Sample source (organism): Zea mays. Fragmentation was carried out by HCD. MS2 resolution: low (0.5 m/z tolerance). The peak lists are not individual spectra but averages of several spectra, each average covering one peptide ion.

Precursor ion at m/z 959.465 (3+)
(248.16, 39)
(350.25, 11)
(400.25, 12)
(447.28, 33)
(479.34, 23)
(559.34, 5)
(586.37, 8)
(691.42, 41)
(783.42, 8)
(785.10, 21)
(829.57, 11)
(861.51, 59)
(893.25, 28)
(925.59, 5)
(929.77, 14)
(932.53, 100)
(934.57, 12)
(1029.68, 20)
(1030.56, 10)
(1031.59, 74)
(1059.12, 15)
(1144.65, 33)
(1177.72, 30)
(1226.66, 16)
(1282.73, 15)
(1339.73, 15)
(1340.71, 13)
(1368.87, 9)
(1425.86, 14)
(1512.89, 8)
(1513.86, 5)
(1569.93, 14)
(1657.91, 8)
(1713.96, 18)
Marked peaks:
y4 447.28
y6 691.42
y8 861.51
y9 932.53
y10 1031.59
y11 1144.65
y13 1368.87
y14 1425.86
y15 1512.89
y16 1569.93
y18 1713.96
y19++ 893.25
y22++ 1029.68
y5-NH3 559.34
b5-H2O 586.37
a4 479.34
y15 13C 1513.86
First choice: VFLFPASGSDAAGSGSGSHLVAAVDESGQR
ID confidence: 90%
PTMs: none
Chemical formula: C123H190N36O44
Explained intensity: 66%
Order taken from the database: V1-G8, S9-A11, G13-S14, S18-H19, A23-V24, D25-E26, S27-R30